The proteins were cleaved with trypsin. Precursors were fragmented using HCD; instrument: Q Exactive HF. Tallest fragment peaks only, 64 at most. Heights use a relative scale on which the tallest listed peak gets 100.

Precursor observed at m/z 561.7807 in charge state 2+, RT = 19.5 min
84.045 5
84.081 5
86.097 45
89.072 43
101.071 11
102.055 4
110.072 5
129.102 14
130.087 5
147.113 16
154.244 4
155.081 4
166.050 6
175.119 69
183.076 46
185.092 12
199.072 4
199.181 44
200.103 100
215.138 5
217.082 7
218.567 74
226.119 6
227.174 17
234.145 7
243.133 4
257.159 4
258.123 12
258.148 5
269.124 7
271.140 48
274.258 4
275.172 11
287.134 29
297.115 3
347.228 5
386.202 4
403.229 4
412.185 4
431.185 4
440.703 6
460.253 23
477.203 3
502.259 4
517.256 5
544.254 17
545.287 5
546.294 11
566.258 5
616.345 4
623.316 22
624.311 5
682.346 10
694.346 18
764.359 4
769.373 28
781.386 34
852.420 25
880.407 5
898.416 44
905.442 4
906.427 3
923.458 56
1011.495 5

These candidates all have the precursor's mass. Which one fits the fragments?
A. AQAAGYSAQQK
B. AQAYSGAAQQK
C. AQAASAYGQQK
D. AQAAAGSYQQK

C fits best. b and y ions matched: 8 for A, 7 for B, 11 for C and 8 for D.

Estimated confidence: very strong, 99%
Peak assignments: 147.113 (y(1)), 275.172 (y(2)), 403.229 (y(3)), 460.253 (y(4)), 623.316 (y(5)), 694.346 (y(6)), 781.386 (y(7)), 852.420 (y(8)), 923.458 (y(9)), 200.103 (b(2)), 271.140 (b(3)), 129.102 (y(1)-H2O), 130.087 (y(1)-NH3), 257.159 (y(2)-H2O), 258.148 (y(2)-NH3), 386.202 (y(3)-NH3), 764.359 (y(7)-NH3), 905.442 (y(9)-H2O), 906.427 (y(9)-NH3), 517.256 (y(10)-H2O 2+), 183.076 (b(2)-NH3), 412.185 (b(5)-NH3), 84.045 (imm(Q-NH3)), 84.081 (imm(K-NH3)), 101.071 (imm(Q))